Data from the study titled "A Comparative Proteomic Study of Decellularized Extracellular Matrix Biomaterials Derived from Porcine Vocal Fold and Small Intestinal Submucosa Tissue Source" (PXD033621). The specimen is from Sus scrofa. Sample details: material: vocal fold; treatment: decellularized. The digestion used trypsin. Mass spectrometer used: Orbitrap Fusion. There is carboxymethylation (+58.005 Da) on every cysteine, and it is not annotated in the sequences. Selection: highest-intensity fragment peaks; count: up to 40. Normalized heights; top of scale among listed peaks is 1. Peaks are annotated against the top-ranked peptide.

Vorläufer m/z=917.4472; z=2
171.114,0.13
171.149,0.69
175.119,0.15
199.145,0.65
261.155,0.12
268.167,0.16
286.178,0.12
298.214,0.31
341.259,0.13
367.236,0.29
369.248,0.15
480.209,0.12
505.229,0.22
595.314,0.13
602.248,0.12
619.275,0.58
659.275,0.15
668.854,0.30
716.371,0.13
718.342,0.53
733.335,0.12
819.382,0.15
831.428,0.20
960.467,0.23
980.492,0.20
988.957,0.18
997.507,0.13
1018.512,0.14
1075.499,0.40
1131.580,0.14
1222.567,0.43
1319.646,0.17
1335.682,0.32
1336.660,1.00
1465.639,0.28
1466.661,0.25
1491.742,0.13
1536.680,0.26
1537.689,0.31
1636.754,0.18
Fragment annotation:
- 261.155: y2+
- 505.229: y4+
- 619.275: y5+
- 718.342: y6+
- 831.428: y7+
- 960.467: y8+
- 1075.499: y9+
- 1222.567: y10+
- 1465.639: y12+
- 733.335: y12++
- 1536.680: y13+
- 199.145: b2+
- 298.214: b3+
- 369.248: b4+
- 602.248: y5-NH3+
- 595.314: b6-NH3+
- 171.149: a2+
- 341.259: a4+
- 171.114: int. VA
- 1537.689: y13+ iso1
Call: VVVAENFDEIVNDENK (almost certain, 99%)
Elemental formula: C79H124N20O30
Calculated monoisotopic mass: 1832.8792 Da
Order taken from the database: E5-N6, D13-E14, N15-K16